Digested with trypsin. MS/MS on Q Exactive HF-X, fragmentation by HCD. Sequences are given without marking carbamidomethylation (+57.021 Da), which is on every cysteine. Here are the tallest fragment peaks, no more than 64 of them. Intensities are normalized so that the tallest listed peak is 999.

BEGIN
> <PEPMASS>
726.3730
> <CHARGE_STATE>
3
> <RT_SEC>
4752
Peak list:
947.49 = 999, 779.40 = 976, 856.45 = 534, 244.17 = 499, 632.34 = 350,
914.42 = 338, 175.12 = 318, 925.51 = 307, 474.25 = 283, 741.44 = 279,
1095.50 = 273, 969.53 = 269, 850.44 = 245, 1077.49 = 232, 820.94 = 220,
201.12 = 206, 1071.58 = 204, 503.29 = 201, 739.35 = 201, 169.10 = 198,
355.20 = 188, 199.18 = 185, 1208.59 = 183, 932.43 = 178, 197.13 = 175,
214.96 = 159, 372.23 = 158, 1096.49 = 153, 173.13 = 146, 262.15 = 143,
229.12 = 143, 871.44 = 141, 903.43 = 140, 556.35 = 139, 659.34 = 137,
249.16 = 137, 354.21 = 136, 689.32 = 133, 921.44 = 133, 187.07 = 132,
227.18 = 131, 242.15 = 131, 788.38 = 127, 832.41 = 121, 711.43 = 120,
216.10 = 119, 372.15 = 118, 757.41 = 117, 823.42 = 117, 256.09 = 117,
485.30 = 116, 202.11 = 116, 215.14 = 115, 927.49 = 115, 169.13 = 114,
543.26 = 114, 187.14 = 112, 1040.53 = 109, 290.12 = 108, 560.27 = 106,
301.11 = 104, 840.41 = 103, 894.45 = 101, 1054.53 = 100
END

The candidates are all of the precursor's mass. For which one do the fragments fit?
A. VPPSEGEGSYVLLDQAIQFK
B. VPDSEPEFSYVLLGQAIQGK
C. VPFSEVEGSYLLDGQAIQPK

(C)
The counts of b and y ions that match are 1 for A, 1 for B and 14 for C.

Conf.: very strong
Assigned peaks:
m/z 856.45: y8+
m/z 244.17: y2+
m/z 914.42: b9-H2O+
m/z 741.44: y7+
m/z 1095.50: b10+
m/z 969.53: y9+
m/z 1077.49: b10-H2O+
m/z 355.20: y3-NH3+
m/z 1208.59: b11+
m/z 932.43: b9+
m/z 197.13: b2+
m/z 372.23: y3+
m/z 556.35: y5+
m/z 659.34: b6+
m/z 354.21: y3-H2O+
m/z 788.38: b7+
m/z 372.15: internal DGQA
m/z 485.30: y4+
m/z 169.13: a2+
m/z 560.27: b5+
m/z 301.11: internal DGQ